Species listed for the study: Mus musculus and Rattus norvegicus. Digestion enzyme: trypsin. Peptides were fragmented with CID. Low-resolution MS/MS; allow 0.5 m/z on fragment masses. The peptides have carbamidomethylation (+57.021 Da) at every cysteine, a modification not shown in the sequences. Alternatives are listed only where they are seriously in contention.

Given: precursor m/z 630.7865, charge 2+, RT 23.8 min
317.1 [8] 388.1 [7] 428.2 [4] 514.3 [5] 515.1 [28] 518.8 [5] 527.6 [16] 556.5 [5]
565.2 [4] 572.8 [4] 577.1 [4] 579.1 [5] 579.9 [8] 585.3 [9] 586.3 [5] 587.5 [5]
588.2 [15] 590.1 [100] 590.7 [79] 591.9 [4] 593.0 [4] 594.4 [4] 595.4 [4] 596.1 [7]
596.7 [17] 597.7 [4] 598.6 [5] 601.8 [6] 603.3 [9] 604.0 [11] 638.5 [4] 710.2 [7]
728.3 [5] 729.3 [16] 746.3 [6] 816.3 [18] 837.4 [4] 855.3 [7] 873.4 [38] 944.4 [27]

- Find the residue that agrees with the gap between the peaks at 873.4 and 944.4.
  The gap equals 71.0 and corresponds to alanine (A), which has a residue mass of 71.0.

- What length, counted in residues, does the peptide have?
  Residues: 13.

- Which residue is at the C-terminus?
  Alanine (A).

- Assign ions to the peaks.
    515.1 y5
  729.3 y7 +TI
  816.3 y8 +S
  873.4 y9 +G
  944.4 y10 +A
  565.2 y12++ +GQ
  317.1 b3 +MGQ
  388.1 b4 +A
  746.3 b8
  855.3 y9-H2O
  527.6 y11-H2O++
  728.3 b8-H2O

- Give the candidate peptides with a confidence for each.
  MGQAGSTISNSHA
Confidence in the match: near certain, 99%